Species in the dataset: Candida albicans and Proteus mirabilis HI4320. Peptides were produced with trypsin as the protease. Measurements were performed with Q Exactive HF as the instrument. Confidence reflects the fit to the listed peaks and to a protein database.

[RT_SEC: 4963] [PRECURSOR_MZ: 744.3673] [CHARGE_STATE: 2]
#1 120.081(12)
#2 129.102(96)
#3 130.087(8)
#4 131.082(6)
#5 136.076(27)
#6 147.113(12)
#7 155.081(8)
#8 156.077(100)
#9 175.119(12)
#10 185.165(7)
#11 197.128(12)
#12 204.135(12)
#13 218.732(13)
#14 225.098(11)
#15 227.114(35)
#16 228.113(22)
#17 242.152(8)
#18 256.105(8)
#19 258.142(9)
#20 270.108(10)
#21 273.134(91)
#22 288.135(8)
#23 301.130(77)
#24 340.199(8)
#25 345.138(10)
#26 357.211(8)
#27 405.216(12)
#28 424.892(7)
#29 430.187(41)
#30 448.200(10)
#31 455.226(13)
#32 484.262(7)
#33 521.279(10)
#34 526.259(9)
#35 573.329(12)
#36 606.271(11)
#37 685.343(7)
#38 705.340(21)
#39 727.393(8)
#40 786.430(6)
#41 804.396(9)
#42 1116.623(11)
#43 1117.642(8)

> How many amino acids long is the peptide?
Residue count: 14.

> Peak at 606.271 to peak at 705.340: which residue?
A residue mass of 99.068, that of valine (V), matches the observed gap of 99.069.

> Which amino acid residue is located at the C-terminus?
Histidine, symbol H.

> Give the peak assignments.
120.081 -> F immonium | 136.076 -> Y immonium | 156.077 -> y_1 | 227.114 -> y_2 | 273.134 -> a_2 | 301.130 -> b_2 | 340.199 -> y_3 | 345.138 -> SAAD internal | 357.211 -> SAVV internal | 405.216 -> FSAV internal | 430.187 -> b_3-H2O | 448.200 -> b_3 | 455.226 -> y_4 | 526.259 -> y_5 | 606.271 -> b_5 | 705.340 -> b_6 | 804.396 -> b_7

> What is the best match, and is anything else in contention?
HYFSAVVSAADLAH
Confidence: 99%

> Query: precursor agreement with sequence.
We calculate m/z 744.3675, so the error is -0.3 ppm.